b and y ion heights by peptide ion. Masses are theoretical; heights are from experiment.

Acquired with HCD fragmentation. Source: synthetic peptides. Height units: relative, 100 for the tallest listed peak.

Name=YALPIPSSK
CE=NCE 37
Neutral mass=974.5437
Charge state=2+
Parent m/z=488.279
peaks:
147.113 ... 4.0 [y1] / 234.145 ... 9.0 [y2] / 235.108 ... 38.0 [b2] / 314.687 ... 4.0 [y6++] / 321.177 ... 7.0 [y3]
418.230 ... 100.0 [y4] / 531.314 ... 5.0 [y5] / 628.366 ... 13.0 [y6] / 741.451 ... 4.0 [y7] / 812.488 ... 1.0 [y8]

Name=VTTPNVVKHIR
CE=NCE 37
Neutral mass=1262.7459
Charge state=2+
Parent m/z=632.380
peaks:
175.119 ... 21.0 [y1] / 201.123 ... 11.0 [b2] / 288.203 ... 10.0 [y2] / 376.250 ... 4.0 [y6++] / 425.262 ... 29.0 [y3]
433.272 ... 14.0 [y7++] / 481.798 ... 78.0 [y8++] / 513.267 ... 1.0 [b5] / 532.322 ... 16.0 [y9++] / 553.357 ... 33.0 [y4]
582.846 ... 2.0 [y10++] / 652.425 ... 53.0 [y5] / 751.494 ... 32.0 [y6] / 865.537 ... 34.0 [y7] / 962.589 ... 100.0 [y8]
1063.637 ... 16.0 [y9] / 1164.685 ... 5.0 [y10]

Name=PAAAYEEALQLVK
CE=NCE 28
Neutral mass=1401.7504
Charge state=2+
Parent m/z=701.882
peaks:
147.113 ... 17.7 [y1] / 169.097 ... 80.0 [b2] / 240.134 ... 100.0 [b3] / 246.181 ... 15.3 [y2] / 311.171 ... 70.6 [b4]
359.265 ... 15.3 [y3] / 474.235 ... 21.2 [b5] / 487.324 ... 17.7 [y4] / 546.800 ... 3.5 [y9++] / 600.408 ... 14.1 [y5]
603.277 ... 11.8 [b6] / 671.445 ... 21.2 [y6] / 732.320 ... 9.4 [b7] / 800.488 ... 30.6 [y7] / 803.357 ... 17.7 [b8]
916.441 ... 9.4 [b9] / 929.530 ... 60.0 [y8] / 1044.500 ... 15.3 [b10] / 1092.594 ... 78.8 [y9] / 1157.584 ... 7.1 [b11]
1163.631 ... 47.1 [y10] / 1234.668 ... 63.5 [y11] / 1256.652 ... 3.5 [b12] / 1305.705 ... 29.4 [y12]

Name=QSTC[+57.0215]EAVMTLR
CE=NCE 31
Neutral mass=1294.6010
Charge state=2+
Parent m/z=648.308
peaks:
175.119 ... 25.0 [y1] / 216.098 ... 15.0 [b2] / 288.203 ... 8.0 [y2] / 317.146 ... 10.0 [b3] / 389.251 ... 27.0 [y3]
490.239 ... 10.0 [y8++] / 520.291 ... 74.0 [y4] / 540.762 ... 2.0 [y9++] / 619.360 ... 63.0 [y5] / 690.397 ... 100.0 [y6]
819.439 ... 64.0 [y7] / 979.470 ... 49.0 [y8] / 1080.518 ... 61.0 [y9] / 1167.550 ... 22.0 [y10]

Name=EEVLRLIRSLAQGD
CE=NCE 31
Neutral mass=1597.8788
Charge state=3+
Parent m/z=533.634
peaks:
134.045 ... 100.0 [y1] / 191.066 ... 86.1 [y2] / 259.092 ... 5.6 [b2] / 319.125 ... 4.2 [y3] / 505.311 ... 2.8 [b8++]
548.827 ... 2.8 [b9++] / 564.828 ... 4.2 [y10++] / 621.370 ... 9.7 [y11++] / 640.888 ... 79.2 [b11++] / 670.904 ... 30.6 [y12++]
704.917 ... 94.4 [b12++] / 733.428 ... 31.9 [b13++] / 735.425 ... 5.6 [y13++]

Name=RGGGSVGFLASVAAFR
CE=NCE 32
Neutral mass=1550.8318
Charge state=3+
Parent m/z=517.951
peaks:
175.119 ... 7.0 [y1] / 282.169 ... 1.0 [y5++] / 286.151 ... 5.0 [b7++] / 322.187 ... 4.0 [y2] / 359.685 ... 7.0 [b8++]
393.224 ... 15.0 [y3] / 415.205 ... 5.0 [b5] / 416.227 ... 9.0 [b9++] / 451.746 ... 3.0 [b10++] / 464.262 ... 54.0 [y4]
514.273 ... 5.0 [b6] / 563.330 ... 21.0 [y5] / 571.295 ... 61.0 [b7] / 650.362 ... 66.0 [y6] / 718.363 ... 100.0 [b8]
721.399 ... 68.0 [y7] / 831.447 ... 20.0 [b9] / 834.483 ... 14.0 [y8] / 902.484 ... 7.0 [b10] / 989.516 ... 3.0 [b11]

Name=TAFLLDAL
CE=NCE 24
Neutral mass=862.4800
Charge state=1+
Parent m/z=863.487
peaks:
320.160 ... 63.0 [b3] / 431.250 ... 13.0 [y4] / 433.245 ... 100.0 [b4] / 544.334 ... 24.0 [y5] / 546.329 ... 76.0 [b5]
661.356 ... 72.0 [b6] / 691.403 ... 27.0 [y6] / 732.393 ... 94.0 [b7]

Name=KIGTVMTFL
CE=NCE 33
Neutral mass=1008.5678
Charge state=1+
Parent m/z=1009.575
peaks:
132.102 ... 3.8 [y1] / 242.186 ... 14.1 [b2] / 279.170 ... 43.6 [y2] / 299.208 ... 21.8 [b3] / 380.218 ... 14.1 [y3]
400.255 ... 35.9 [b4] / 499.324 ... 100.0 [b5] / 511.258 ... 14.1 [y4] / 630.364 ... 89.7 [b6] / 731.412 ... 74.4 [b7]
878.480 ... 64.1 [b8]

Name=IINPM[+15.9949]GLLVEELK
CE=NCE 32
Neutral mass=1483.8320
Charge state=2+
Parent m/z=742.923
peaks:
147.113 ... 7.0 [y1] / 227.175 ... 37.0 [b2] / 260.197 ... 11.0 [y2] / 341.218 ... 15.0 [b3] / 389.239 ... 4.0 [y3]
518.282 ... 11.0 [y4] / 524.291 ... 3.0 [y9++] / 572.818 ... 100.0 [y10++] / 617.350 ... 12.0 [y5] / 629.839 ... 11.0 [y11++]
642.328 ... 4.0 [b6] / 730.435 ... 17.0 [y6] / 755.412 ... 2.0 [b7] / 843.519 ... 4.0 [y7] / 868.496 ... 1.0 [b8]
900.540 ... 33.0 [y8] / 1047.575 ... 9.0 [y9] / 1144.628 ... 48.0 [y10] / 1258.671 ... 16.0 [y11]

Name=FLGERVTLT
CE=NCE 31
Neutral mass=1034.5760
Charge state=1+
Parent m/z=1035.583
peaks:
261.160 ... 16.0 [b2] / 318.181 ... 10.0 [b3] / 447.224 ... 14.0 [b4] / 589.367 ... 65.0 [y5] / 603.325 ... 93.0 [b5]
702.393 ... 18.0 [b6] / 718.409 ... 5.0 [y6] / 775.431 ... 23.0 [y7] / 803.441 ... 26.0 [b7] / 888.515 ... 94.0 [y8]
916.525 ... 100.0 [b8]

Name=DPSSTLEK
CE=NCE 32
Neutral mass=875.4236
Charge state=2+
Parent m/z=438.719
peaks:
147.113 ... 24.0 [y1] / 213.087 ... 22.0 [b2] / 276.155 ... 30.0 [y2] / 300.119 ... 8.0 [b3] / 381.206 ... 57.0 [y7++]
387.151 ... 2.0 [b4] / 389.239 ... 16.0 [y3] / 490.287 ... 16.0 [y4] / 577.319 ... 34.0 [y5] / 664.351 ... 100.0 [y6]
761.404 ... 8.0 [y7]